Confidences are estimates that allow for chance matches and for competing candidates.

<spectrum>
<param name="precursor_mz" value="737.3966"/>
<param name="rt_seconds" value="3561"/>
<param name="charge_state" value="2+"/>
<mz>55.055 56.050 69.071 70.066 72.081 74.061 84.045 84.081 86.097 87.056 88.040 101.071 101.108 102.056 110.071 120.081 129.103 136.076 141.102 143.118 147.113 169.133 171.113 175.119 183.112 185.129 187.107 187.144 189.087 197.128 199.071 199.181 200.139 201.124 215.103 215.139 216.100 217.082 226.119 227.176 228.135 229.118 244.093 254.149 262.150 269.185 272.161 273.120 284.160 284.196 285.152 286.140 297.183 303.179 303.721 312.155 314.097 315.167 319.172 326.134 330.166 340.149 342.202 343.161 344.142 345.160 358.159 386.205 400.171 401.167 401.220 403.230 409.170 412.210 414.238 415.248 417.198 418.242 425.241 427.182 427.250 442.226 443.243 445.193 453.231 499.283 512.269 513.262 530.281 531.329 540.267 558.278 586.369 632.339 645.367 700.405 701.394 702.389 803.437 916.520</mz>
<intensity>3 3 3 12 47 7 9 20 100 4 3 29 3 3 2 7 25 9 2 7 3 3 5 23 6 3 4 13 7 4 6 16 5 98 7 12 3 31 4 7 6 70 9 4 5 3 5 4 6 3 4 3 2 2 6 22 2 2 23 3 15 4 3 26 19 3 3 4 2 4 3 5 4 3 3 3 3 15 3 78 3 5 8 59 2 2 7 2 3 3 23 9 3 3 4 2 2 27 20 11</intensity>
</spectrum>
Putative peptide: DIDTIITGNIVGSR - 99%
PTMs: none | Formula: C62H108N18O23 | Theoretical neutral mass: 1472.7835 Da | Explained intensity: 71% | Bonds covered: 12 of 13 | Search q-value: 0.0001 | Precursor neutral mass: 1472.779 Da
Ion assignments: 175.119 y1; 262.150 y2; 319.172 y3; 418.242 y4; 531.329 y5; 645.367 y6; 702.389 y7; 803.437 y8; 916.520 y9; 229.118 b2; 344.142 b3; 445.193 b4; 558.278 b5; 326.134 b3-H2O; 427.182 b4-H2O; 540.267 b5-H2O; 88.040 a1; 201.124 a2; 417.198 a4; 530.281 a5; 187.144 TI-CO internal; 189.087 DT-CO internal; 197.128 TI-H2O internal; 199.071 DT-H2O internal; 199.181 II-CO internal; 200.139 NI-CO internal; 215.139 TI internal; 217.082 DT internal; 227.176 II internal; 228.135 NI internal; 254.149 ITG-H2O internal; 272.161 ITG internal; 273.120 TGN internal; 312.155 IDT-H2O internal; 330.166 IDT internal; 386.205 ITGN internal; 72.081 V immonium; 74.061 T immonium; 86.097 L/I immonium; 87.056 N immonium

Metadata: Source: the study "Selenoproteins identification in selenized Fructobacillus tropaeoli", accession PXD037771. The sample was obtained from Fructobacillus tropaeoli. Conditions of this sample: strain: CRL 2034; material: cell-free extract; medium: MRSf; time: 24 h growth; extract: size-exclusion chromatography selenium peak fraction, trypsin digest. Digestion was done with trypsin. How were the spectra acquired? On Q Exactive HF, using HCD.